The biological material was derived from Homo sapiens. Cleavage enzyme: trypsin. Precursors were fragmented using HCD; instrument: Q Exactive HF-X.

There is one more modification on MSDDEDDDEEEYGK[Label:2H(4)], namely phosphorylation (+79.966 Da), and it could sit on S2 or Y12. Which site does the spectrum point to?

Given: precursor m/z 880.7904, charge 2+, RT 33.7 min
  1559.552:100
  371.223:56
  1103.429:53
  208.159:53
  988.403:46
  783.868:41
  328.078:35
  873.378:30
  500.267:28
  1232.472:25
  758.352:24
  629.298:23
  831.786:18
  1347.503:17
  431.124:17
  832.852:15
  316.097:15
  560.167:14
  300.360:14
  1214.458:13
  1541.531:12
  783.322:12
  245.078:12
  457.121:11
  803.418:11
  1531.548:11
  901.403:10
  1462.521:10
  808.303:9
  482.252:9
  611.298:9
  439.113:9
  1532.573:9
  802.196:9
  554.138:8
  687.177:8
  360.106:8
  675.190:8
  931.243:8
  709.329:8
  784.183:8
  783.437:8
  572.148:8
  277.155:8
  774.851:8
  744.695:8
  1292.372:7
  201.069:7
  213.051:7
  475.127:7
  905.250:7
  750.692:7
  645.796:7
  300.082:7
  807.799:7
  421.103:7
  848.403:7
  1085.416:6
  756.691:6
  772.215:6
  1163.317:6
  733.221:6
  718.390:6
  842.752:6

The residue carrying it is S2: MS[Phospho]DDEDDDEEEYGK[Label:2H(4)]. S2 fits y3 at 371.223, y8 at 988.403 and y9 at 1103.429; the alternative, Y12, fails to.

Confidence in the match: confident, 99%
Explained peaks:
b2-H3PO4	201.069
y2	208.159
internal DE	245.078
b3-H3PO4	316.097
internal DDE	360.106
y3	371.223
b4-H3PO4	431.124
internal DDED	475.127
y4-H2O	482.252
y4	500.267
b5-H3PO4	560.167
y5-H2O	611.298
b6-H3PO4	675.190
y6	758.352
y7	873.378
b8-H3PO4	905.250
y8	988.403
y9-H2O	1085.416
y9	1103.429
y10-H2O	1214.458
y10	1232.472
b11-H3PO4	1292.372
y11	1347.503
y12	1462.521
y13-H3PO4	1531.548